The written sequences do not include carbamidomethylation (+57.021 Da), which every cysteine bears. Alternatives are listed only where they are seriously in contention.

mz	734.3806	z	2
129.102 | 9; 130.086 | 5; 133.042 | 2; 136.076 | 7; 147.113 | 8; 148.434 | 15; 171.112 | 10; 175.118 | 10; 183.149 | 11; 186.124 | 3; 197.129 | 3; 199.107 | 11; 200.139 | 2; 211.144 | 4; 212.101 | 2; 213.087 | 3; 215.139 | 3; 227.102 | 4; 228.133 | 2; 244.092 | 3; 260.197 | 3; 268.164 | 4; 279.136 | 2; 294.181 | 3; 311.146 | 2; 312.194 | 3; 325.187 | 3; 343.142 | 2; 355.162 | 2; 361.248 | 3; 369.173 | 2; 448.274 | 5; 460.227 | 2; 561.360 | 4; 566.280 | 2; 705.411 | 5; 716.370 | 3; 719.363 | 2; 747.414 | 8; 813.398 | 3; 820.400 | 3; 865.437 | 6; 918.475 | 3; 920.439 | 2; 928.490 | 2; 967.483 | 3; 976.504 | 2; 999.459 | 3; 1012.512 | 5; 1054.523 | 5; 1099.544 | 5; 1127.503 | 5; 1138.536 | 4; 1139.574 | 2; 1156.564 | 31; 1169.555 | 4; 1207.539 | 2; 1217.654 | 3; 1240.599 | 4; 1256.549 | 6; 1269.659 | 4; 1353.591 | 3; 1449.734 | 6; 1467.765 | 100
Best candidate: TPIGSFCGSLSTLK
Confidence in the match: very strong, 99%
PTMs: only the fixed ones | Formula: C64H106N16O21S | Theoretical neutral mass: 1466.7439 Da | Precursor mass error: +1.9 ppm | Matched intensity: 32% | Backbone bonds with an ion: 11 of 13 | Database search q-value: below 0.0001 | Measured neutral mass: 1466.747 Da
Explained peaks: 129.10: y1-H2O; 130.09: y1-NH3; 133.04: immonium C(cam); 147.11: y1; 171.11: a2; 199.11: b2; 260.20: y2; 268.16: internal PIG; 294.18: b3-H2O; 312.19: b3; 361.25: y3; 448.27: y4; 561.36: y5; 705.41: y7; 865.44: y8; 1012.51: y9; 1099.54: y10; 1156.56: y11; 1269.66: y12

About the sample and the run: Sample details: organism: Cuerna striata; material: spermatostyles (pooled from several males); extract: SDS-PAGE gel slice, in-gel tryptic digest; fraction: gel slice 2. Proteolytic enzyme: trypsin. The experiment used Orbitrap Fusion Lumos as its mass spectrometer.